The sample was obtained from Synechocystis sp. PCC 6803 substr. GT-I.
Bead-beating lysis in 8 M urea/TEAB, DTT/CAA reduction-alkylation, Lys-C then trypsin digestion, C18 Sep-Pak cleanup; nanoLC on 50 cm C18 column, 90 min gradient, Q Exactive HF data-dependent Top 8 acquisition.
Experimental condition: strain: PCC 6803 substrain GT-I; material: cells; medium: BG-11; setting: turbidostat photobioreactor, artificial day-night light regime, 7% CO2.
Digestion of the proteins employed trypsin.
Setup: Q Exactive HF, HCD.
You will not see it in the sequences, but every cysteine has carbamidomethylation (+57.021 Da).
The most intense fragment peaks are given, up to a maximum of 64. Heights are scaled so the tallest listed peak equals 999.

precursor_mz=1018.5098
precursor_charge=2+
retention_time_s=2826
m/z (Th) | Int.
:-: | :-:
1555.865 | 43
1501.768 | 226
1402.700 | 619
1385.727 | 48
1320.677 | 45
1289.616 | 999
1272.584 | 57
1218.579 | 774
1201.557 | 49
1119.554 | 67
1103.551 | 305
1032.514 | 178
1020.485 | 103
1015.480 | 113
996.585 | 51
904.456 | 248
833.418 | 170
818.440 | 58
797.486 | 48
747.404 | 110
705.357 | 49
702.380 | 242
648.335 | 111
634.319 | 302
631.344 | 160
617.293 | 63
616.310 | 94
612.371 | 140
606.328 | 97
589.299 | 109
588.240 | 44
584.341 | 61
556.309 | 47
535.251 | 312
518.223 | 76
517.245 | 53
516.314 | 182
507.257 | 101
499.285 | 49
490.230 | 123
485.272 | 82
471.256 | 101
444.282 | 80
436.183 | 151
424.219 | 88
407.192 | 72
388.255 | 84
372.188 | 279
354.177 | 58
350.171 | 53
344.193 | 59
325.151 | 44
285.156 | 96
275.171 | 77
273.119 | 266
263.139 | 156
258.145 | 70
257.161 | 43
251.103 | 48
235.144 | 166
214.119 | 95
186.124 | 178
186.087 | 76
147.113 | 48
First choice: VYSGQVIAN(+0.98)AQAMADQLQK [99%]
Modifications: deamidation on N9
Calculated monoisotopic mass: 2035.0044 Da
Precursor error: +0.3 ppm
Cleavages seen: 17 of 18
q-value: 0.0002
From protein: Serine hydroxymethyltransferase (glyA, P77962)
Location: 286-304
Precursor neutral mass: 2035.005 Da
Order taken from the database: V1-Y2
Assignments: 147.113 y1+, 186.087 internal-GQ, 235.144 a2+, 251.103 internal-YS, 257.161 y2-H2O+, 258.145 y2-NH3+, 263.139 b2+, 273.119 internal-SGQ, 275.171 y2+, 285.156 internal-GQV, 350.171 b3+, 372.188 internal-SGQV, 388.255 y3+, 407.192 b4+, 436.183 internal-YSGQ, 499.285 y4-NH3+, 507.257 a5+, 516.314 y4+, 517.245 b5-H2O+, 518.223 b5-NH3+, 535.251 b5+, 606.328 a6+, 616.310 b6-H2O+, 617.293 b6-NH3+, 631.344 y5+, 634.319 b6+, 702.380 y6+, 747.404 b7+, 818.440 b8+, 833.418 y7+, 904.456 y8+, 1015.480 y9-NH3+, 1032.514 y9+, 1103.551 y10+, 1201.557 y11-NH3+, 1218.579 y11+, 1272.584 y12-NH3+, 1289.616 y12+, 1402.700 y13+, 1501.768 y14+